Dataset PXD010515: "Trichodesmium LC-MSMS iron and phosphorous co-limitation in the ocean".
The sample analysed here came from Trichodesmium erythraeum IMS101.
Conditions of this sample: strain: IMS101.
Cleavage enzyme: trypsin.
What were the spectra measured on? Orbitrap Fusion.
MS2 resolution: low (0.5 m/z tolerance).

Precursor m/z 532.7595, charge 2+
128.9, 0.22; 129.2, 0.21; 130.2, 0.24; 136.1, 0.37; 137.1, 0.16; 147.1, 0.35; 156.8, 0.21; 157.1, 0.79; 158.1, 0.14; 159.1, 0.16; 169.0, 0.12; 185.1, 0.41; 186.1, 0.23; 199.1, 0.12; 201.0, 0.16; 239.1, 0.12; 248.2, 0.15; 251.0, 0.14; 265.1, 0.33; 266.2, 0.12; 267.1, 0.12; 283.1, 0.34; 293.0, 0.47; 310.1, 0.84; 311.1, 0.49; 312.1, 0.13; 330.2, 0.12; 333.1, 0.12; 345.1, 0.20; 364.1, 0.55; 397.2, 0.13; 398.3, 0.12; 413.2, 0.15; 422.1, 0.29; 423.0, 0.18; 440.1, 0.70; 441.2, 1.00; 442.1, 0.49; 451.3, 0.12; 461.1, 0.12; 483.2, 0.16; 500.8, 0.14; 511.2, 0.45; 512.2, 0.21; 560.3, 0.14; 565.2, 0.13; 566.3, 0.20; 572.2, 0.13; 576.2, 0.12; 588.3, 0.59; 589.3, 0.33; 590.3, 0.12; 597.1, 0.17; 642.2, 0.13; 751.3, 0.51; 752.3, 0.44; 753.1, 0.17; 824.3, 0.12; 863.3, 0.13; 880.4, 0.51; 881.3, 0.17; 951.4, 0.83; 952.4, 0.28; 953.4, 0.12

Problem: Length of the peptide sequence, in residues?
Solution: Length: 8 residues.

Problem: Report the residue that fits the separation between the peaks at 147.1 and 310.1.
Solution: The gap equals 163.0 and corresponds to tyrosine (Y), which has a residue mass of 163.1.

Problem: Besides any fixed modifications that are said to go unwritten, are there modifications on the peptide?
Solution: No modification to report.

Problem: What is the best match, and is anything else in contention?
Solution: IAEYFMYK [near certain, 99%]

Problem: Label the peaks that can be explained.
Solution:
Imm-Y: 136.1
y1: 147.1
a2: 157.1
b2: 185.1
y2: 310.1
y3: 441.2
y4: 588.3
y5: 751.3
y6: 880.4
y6 M+1: 881.3
y7: 951.4
y7 M+1: 952.4

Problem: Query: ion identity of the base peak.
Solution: m/z: 441.2 | Ion: y3 | Description: the last 3 residues (MYK), charge 1+

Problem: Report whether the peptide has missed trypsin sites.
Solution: Zero.